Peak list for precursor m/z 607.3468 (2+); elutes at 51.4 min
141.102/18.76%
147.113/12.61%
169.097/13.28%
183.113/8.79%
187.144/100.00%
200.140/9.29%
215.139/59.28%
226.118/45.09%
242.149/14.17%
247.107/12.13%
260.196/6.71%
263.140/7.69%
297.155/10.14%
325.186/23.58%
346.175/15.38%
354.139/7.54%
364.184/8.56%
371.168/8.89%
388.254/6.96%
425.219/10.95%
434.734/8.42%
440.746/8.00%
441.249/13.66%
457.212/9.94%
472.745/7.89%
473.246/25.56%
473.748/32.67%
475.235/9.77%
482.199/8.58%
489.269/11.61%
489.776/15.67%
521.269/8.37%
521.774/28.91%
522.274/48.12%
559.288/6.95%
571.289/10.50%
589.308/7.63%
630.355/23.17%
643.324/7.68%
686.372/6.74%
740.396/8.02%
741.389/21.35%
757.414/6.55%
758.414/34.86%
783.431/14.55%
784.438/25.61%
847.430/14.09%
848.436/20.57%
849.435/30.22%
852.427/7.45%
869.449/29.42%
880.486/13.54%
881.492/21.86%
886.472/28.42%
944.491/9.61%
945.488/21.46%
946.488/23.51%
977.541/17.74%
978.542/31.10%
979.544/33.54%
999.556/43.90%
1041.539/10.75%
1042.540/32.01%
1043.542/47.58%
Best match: TLLQQNQQLK (very high)
Calculated mass: 1212.6826 Da | Backbone bonds with an ion: 7 of 9 | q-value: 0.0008 | Stretches of unproven order: T1-L2, N6-Q7
Labelled peaks:
141.102/18.76% ?
147.113/12.61% y(1)
169.097/13.28% ?
183.113/8.79% ?
187.144/100.00% a(2)
200.140/9.29% ?
215.139/59.28% b(2)
226.118/45.09% ?
242.149/14.17% ?
247.107/12.13% ?
260.196/6.71% y(2)
263.140/7.69% ?
297.155/10.14% ?
325.186/23.58% ?
346.175/15.38% ?
354.139/7.54% ?
364.184/8.56% ?
371.168/8.89% int. QQN
388.254/6.96% y(3)
425.219/10.95% ?
434.734/8.42% ?
440.746/8.00% ?
441.249/13.66% ?
457.212/9.94% ?
472.745/7.89% ?
473.246/25.56% ?
473.748/32.67% ?
475.235/9.77% ?
482.199/8.58% ?
489.269/11.61% ?
489.776/15.67% ?
521.269/8.37% ?
521.774/28.91% ?
522.274/48.12% ?
559.288/6.95% ?
571.289/10.50% ?
589.308/7.63% ?
630.355/23.17% y(5)
643.324/7.68% ?
686.372/6.74% ?
740.396/8.02% ?
741.389/21.35% y(6)-17
757.414/6.55% ?
758.414/34.86% y(6)
783.431/14.55% ?
784.438/25.61% ?
847.430/14.09% ?
848.436/20.57% ?
849.435/30.22% ?
852.427/7.45% ?
869.449/29.42% y(7)-17
880.486/13.54% ?
881.492/21.86% ?
886.472/28.42% y(7)
944.491/9.61% ?
945.488/21.46% ?
946.488/23.51% ?
977.541/17.74% ?
978.542/31.10% ?
979.544/33.54% ?
999.556/43.90% y(8)
1041.539/10.75% ?
1042.540/32.01% ?
1043.542/47.58% ?

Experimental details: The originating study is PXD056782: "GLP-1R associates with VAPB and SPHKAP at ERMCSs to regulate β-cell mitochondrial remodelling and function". The sample is from Rattus norvegicus. Sample details: material: beta cell line (insulinoma cells); extract: anti-FLAG co-immunoprecipitate, on-bead tryptic digest. Digestion of the proteins employed trypsin. Fragmentation: HCD; instrument: Q Exactive.